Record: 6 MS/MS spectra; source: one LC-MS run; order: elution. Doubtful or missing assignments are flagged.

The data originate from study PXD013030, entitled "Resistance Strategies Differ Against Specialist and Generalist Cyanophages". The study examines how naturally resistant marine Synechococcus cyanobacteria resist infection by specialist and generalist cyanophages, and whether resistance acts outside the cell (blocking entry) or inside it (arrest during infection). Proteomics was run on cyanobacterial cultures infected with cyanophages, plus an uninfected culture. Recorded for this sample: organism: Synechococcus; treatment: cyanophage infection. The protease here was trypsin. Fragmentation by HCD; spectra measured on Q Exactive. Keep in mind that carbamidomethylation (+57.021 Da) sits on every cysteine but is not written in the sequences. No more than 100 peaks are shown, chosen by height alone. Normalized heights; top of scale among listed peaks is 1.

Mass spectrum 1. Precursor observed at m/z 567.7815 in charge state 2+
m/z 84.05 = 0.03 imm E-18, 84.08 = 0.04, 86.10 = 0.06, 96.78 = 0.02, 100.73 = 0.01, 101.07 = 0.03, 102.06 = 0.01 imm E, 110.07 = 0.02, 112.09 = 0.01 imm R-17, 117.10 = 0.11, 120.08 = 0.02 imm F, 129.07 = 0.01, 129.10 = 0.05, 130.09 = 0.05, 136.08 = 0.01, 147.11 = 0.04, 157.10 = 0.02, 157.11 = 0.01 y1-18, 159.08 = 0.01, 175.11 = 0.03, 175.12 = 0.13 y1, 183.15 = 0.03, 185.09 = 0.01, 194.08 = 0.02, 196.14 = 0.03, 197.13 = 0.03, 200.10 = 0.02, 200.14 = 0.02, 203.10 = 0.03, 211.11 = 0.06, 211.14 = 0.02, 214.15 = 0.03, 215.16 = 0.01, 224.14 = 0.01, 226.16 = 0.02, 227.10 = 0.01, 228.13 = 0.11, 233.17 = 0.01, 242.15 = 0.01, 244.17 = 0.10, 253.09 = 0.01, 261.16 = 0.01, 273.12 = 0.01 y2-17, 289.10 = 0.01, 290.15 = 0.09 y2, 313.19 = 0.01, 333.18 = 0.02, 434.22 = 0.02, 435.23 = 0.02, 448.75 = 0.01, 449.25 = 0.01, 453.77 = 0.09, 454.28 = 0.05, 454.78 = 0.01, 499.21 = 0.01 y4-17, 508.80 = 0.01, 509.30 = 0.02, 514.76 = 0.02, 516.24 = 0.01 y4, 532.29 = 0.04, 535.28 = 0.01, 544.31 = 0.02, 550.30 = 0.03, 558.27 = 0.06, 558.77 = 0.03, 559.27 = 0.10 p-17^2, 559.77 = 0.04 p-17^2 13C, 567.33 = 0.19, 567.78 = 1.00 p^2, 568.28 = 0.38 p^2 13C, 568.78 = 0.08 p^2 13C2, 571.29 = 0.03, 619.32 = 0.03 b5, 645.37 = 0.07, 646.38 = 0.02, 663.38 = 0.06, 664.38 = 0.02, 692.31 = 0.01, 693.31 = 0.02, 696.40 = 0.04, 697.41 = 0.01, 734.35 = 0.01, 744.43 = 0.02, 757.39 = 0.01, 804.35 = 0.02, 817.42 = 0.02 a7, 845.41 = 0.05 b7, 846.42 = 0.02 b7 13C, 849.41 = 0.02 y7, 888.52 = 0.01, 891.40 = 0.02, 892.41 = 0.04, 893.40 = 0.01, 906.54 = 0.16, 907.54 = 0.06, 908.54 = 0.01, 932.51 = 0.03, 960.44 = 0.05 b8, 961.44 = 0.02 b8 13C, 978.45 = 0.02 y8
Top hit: RESFVPEDR
Reliability: firm

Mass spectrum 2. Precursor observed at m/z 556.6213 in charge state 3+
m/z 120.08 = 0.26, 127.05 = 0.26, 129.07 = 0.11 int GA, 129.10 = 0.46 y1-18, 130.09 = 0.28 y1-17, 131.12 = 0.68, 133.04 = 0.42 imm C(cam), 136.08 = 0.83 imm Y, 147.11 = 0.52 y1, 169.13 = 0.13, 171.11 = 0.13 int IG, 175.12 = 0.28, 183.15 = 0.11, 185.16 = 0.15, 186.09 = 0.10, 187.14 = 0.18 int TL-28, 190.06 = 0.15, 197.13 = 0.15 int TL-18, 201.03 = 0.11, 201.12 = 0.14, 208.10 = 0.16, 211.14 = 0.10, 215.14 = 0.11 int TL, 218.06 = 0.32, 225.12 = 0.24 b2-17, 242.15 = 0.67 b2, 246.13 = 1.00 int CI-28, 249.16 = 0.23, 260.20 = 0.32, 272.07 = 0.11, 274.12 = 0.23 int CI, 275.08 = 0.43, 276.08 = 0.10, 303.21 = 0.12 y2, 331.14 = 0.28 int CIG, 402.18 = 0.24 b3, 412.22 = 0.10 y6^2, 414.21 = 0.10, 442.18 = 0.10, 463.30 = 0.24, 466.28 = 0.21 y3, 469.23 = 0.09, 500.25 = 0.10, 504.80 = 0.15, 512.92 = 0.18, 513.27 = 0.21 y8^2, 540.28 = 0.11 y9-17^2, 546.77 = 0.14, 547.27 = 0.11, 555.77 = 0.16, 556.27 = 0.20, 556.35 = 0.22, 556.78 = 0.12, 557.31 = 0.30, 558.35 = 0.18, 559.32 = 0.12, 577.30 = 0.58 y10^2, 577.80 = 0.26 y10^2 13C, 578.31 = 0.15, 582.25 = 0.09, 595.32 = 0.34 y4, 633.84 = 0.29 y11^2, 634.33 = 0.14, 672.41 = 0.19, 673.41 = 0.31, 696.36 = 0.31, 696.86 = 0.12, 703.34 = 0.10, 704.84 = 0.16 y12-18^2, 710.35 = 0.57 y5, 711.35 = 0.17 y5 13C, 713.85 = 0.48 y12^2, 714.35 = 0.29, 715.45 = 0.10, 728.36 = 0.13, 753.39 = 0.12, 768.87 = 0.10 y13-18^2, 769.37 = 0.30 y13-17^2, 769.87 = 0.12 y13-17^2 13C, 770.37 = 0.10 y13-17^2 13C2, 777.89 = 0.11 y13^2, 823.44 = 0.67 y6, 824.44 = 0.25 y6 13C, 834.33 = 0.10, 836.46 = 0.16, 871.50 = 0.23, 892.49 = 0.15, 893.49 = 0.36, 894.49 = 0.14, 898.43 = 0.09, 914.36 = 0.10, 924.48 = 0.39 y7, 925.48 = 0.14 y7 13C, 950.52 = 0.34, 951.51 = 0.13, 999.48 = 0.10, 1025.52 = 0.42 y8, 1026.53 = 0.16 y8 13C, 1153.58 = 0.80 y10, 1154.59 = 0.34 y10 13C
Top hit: LQCIGATTLDEYRK
Reliability: firm

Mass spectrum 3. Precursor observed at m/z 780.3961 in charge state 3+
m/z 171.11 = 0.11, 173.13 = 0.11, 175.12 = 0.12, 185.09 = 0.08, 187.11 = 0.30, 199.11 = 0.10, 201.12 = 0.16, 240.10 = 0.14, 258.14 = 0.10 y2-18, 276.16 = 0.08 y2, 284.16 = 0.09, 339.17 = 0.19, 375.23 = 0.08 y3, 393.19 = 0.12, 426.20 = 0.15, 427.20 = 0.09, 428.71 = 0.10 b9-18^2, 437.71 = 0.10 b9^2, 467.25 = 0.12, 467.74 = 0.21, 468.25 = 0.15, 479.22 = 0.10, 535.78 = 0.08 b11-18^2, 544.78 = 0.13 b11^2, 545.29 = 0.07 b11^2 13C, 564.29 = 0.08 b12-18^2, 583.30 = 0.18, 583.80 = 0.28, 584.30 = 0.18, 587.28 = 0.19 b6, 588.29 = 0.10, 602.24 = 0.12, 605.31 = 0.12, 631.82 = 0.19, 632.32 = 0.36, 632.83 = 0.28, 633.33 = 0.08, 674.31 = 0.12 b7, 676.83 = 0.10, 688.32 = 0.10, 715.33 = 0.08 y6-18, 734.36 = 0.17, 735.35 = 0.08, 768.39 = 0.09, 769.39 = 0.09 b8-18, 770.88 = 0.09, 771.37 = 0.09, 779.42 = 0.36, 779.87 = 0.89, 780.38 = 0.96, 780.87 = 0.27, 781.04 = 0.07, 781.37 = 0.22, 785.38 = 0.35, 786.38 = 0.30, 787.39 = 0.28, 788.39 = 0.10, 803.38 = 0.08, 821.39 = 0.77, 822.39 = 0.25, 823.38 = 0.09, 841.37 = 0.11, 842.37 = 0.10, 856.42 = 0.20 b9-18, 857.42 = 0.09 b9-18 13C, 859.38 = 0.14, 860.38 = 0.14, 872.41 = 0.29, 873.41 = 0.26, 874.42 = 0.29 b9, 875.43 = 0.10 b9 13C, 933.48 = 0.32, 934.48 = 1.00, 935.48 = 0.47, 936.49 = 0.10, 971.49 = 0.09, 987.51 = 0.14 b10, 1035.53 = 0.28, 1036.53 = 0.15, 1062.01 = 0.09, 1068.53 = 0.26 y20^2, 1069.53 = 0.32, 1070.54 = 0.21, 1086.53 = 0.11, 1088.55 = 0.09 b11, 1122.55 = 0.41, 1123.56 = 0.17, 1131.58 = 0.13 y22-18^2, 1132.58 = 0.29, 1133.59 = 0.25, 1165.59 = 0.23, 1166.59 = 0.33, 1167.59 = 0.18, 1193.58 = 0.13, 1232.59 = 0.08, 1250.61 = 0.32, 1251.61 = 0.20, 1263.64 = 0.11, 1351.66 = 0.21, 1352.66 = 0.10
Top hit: GSGKEQSISITGASTLSDNEVEK isolated at M+2
Reliability: good

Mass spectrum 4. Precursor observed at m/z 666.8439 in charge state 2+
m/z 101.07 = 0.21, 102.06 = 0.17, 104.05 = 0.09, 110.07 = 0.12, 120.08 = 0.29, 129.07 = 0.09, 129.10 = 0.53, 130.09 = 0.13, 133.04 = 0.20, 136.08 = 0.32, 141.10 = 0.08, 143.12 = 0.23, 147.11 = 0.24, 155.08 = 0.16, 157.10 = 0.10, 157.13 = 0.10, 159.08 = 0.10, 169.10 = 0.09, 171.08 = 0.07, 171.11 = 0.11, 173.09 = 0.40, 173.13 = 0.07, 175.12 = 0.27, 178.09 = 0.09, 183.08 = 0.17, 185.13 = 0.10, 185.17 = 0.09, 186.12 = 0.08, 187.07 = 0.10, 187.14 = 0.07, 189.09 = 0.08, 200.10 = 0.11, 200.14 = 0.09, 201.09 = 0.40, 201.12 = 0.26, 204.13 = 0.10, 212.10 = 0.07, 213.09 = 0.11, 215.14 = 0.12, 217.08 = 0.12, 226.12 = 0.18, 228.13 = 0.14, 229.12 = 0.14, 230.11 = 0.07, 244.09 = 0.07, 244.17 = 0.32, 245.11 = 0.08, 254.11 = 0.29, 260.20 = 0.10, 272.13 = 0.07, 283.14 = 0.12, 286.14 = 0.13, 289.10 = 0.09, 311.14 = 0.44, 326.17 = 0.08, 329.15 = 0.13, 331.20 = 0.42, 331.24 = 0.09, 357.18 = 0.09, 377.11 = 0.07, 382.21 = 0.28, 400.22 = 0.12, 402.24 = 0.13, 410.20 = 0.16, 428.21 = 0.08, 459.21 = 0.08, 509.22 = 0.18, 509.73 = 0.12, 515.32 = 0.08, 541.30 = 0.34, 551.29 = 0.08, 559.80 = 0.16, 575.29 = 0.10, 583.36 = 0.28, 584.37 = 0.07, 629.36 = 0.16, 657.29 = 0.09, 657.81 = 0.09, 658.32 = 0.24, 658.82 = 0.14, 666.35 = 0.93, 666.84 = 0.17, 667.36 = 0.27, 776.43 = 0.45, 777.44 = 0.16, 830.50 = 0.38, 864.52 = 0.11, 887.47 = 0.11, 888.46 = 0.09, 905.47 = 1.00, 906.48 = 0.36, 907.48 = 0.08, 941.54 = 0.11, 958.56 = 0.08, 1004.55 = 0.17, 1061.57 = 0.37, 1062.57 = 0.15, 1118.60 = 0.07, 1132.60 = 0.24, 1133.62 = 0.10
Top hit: no reliable match

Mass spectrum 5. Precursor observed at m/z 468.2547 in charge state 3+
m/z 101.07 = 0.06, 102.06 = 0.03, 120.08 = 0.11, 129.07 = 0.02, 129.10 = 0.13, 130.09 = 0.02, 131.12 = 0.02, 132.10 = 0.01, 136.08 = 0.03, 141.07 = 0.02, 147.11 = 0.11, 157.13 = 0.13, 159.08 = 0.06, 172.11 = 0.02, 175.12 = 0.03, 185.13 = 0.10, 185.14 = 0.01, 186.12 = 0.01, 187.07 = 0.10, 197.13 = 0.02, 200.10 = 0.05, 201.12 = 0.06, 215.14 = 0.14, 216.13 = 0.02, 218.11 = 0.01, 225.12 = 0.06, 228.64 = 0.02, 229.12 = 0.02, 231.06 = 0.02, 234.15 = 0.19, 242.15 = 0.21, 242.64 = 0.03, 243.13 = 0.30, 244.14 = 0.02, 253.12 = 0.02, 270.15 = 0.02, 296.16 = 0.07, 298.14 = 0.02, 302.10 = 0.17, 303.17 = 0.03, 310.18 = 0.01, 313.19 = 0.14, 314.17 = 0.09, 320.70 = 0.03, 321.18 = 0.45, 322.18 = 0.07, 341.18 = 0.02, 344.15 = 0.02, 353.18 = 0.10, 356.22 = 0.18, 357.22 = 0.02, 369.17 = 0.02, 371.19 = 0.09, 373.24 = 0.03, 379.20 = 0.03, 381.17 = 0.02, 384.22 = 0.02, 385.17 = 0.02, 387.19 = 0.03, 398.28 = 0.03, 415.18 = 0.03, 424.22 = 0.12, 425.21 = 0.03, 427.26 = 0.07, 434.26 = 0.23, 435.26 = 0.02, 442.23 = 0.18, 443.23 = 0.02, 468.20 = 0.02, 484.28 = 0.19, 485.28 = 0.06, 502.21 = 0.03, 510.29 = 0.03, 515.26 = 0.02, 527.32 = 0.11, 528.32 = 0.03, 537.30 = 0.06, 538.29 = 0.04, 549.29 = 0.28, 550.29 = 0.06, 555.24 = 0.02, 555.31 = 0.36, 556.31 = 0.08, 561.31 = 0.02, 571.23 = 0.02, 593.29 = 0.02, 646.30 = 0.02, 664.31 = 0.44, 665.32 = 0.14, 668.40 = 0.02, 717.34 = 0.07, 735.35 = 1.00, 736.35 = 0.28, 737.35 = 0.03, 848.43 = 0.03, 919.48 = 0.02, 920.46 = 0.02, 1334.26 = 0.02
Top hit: no reliable match

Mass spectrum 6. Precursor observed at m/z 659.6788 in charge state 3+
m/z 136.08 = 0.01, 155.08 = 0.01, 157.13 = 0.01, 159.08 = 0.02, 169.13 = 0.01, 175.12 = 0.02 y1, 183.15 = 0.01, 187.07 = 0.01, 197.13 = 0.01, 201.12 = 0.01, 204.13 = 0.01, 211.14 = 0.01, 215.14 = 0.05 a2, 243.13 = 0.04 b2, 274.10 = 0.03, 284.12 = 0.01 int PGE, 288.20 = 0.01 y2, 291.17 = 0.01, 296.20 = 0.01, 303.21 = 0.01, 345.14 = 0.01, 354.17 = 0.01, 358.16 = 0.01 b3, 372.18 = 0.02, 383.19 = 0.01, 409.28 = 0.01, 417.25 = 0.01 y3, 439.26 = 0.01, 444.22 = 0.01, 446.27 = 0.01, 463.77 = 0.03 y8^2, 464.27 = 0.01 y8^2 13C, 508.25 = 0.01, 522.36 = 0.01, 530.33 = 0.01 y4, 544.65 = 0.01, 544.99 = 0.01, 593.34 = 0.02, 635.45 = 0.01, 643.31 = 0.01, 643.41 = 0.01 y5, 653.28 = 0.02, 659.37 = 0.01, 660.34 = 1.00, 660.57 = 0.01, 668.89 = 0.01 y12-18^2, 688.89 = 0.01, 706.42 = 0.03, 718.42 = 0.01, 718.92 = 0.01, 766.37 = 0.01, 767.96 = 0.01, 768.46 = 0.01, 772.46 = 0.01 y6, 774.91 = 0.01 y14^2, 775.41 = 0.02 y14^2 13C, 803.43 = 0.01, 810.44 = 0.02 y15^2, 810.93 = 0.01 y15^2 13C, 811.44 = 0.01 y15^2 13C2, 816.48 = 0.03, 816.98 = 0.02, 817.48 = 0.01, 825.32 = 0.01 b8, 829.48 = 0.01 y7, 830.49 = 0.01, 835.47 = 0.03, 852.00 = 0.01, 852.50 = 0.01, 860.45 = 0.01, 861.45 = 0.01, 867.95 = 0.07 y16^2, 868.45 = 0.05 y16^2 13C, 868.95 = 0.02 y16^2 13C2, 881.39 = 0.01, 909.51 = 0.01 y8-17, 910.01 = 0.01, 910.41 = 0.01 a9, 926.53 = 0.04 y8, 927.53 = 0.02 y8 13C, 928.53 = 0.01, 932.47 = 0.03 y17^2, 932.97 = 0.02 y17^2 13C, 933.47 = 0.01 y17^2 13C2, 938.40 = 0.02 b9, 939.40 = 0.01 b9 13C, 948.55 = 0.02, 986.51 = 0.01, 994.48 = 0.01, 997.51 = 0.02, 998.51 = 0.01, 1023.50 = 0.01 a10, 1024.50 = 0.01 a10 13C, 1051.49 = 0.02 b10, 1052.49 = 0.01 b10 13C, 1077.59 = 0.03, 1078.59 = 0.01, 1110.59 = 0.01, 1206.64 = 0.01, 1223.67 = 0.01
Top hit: IEDAGDTTLLPGELIELR with a sodium ion in place of a proton (+21.982 Da); the site is not settled
Reliability: tentative
Also possible: IEDAGDTTLLPGELIEIR + a sodium ion in place of a proton (+21.982 Da) (site open), tentative
Mass alone cannot separate the I and L versions.